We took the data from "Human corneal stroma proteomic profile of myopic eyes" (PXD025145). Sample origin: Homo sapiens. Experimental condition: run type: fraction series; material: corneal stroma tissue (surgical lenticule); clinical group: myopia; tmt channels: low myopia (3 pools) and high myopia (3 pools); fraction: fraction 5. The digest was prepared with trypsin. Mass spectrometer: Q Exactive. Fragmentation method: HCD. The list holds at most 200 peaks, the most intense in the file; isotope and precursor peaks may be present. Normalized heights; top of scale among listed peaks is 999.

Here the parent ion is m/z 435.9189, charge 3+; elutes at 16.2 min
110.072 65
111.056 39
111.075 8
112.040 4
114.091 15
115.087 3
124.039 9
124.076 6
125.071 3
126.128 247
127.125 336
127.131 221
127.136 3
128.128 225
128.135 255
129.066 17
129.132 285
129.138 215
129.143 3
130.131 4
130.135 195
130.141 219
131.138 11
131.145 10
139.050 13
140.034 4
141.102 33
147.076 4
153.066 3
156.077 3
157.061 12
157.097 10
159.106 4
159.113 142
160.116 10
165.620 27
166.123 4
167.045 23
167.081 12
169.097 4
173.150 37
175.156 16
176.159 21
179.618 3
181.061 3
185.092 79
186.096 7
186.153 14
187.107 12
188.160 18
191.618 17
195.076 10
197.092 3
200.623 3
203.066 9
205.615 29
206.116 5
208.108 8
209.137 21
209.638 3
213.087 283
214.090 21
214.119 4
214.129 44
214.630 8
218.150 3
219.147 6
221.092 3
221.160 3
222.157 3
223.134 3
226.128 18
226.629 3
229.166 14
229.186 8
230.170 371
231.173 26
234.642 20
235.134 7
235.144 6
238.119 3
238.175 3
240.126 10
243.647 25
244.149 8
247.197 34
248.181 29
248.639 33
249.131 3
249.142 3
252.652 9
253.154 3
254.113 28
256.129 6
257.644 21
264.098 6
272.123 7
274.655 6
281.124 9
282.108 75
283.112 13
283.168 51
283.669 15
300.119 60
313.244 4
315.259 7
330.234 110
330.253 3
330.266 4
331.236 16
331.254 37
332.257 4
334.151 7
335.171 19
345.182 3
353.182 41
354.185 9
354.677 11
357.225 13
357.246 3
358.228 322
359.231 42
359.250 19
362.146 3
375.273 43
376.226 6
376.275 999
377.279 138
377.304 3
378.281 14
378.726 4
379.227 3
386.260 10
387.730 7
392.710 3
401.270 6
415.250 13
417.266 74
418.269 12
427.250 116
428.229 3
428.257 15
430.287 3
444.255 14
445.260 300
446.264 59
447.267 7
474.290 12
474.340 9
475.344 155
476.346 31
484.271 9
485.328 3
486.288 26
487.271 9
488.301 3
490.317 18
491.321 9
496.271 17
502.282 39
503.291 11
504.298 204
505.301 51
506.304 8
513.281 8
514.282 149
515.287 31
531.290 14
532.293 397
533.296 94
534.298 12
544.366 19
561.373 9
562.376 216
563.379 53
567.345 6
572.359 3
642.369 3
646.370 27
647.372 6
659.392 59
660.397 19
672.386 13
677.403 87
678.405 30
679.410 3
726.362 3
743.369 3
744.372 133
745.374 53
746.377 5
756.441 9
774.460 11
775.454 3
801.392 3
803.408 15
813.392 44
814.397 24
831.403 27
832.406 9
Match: [+229.1629]-QSSPDSVK[+229.1629]
How sure: 99%
Formula: C50[13C]8H98N12[15N]2O19; Error: +0.5 ppm; Intensity explained: 84%; Bond coverage: 7 of 7; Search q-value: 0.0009; Protein match: Collagen alpha-3(VI) chain (COL6A3, P12111); Protein's organism: Homo sapiens; Neutral mass: 1304.735 Da
Interpreted peaks: reporter (126.13); reporter (127.13); reporter (127.13); reporter (127.14); reporter (128.13); reporter (128.14); reporter (129.13); reporter (129.14); reporter (129.14); reporter (130.13); reporter (130.14); reporter (130.14); reporter (131.14); reporter (131.15); internal-SP-CO (157.10); internal-SV-CO (159.11); internal-SV-CO 13C (160.12); internal-SP-H2O (167.08); internal-SV-H2O (169.10); internal-SP (185.09); internal-SP 13C (186.10); internal-SV (187.11); internal-DS (203.07); internal-PD (213.09); internal-PD 13C (214.09); cleaved tag (230.17); cleaved tag 13C (231.17); y2++ (238.18); internal-SSP-H2O (254.11); internal-SSP (272.12); internal-SPD-H2O (282.11); internal-SPD-H2O 13C (283.11); internal-SPD (300.12); a1 (330.23); a1 13C (331.24); b1 (358.23); b1 13C (359.23); y1-NH3 (359.25); y1 (376.28); y1 13C (377.28); y1 13C2 (378.28); y5-H2O++ (378.73); y5-H2O++ 13C (379.23); y5++ (387.73); a2 (417.27); a2 13C (418.27); b2-H2O (427.25); b2-H2O 13C (428.26); b2 (445.26); b2 13C (446.26); b2 13C2 (447.27); y2 (475.34); y2 13C (476.35); a3 (504.30); a3 13C (505.30); a3 13C2 (506.30); b3-H2O (514.28); b3-H2O 13C (515.29); b3 (532.29); b3 13C (533.30); b3 13C2 (534.30); y3-H2O (544.37); y3 (562.38); y3 13C (563.38); y4-H2O (659.39); y4-H2O 13C (660.40); y4 (677.40); y4 13C (678.41); y4 13C2 (679.41); b5-H2O (726.36); b5 (744.37); b5 13C (745.37); b5 13C2 (746.38); y5-H2O (756.44); y5 (774.46); a6 (803.41); b6-H2O (813.39); b6-H2O 13C (814.40); b6 (831.40); b6 13C (832.41)